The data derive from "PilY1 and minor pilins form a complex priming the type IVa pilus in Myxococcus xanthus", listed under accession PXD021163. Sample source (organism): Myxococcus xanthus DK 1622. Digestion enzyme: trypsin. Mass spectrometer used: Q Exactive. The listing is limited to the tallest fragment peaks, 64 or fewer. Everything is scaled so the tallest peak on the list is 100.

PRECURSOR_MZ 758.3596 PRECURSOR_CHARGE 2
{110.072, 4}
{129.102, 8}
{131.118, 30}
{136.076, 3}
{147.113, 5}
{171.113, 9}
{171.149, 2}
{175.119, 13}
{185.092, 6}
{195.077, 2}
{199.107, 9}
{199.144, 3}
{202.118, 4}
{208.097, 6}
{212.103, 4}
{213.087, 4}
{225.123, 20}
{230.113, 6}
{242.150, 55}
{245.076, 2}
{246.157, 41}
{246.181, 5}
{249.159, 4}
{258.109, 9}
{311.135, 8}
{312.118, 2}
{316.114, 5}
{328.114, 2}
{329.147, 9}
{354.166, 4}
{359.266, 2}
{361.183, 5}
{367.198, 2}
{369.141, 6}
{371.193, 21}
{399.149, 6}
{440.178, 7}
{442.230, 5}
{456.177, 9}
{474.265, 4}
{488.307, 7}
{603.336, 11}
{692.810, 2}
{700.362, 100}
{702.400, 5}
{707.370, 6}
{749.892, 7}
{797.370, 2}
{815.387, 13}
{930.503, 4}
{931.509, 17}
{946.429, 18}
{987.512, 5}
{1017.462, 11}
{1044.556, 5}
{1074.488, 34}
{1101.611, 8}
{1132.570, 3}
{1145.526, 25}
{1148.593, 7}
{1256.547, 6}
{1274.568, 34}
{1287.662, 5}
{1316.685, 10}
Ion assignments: 175.119: y1, 246.157: y2, 361.183: y3, 474.265: y4, 700.362: y6, 815.387: y7, 946.429: y8, 1017.462: y9, 1074.488: y10, 1145.526: y11, 1274.568: y12, 242.150: b2, 371.193: b3, 442.230: b4, 1256.547: y12-H2O, 692.810: y13-H2O^2+, 225.123: b2-NH3, 354.166: b3-NH3, 185.092: int. DP-CO, 213.087: int. DP, 230.113: int. QE-CO, 258.109: int. QE, 311.135: int. QEA-H2O, 329.147: int. QEA
Candidate sequences:
1) LQEAGAMDPELDAR | 99%
Molecular formula: C62H102N18O24S
Monoisotopic mass: 1514.7035 Da
Mass error: +0.8 ppm
Share of listed intensity explained: 65%
Backbone bonds with an ion: 11 of 13
Species: Myxococcus xanthus
Precursor neutral mass: 1514.705 Da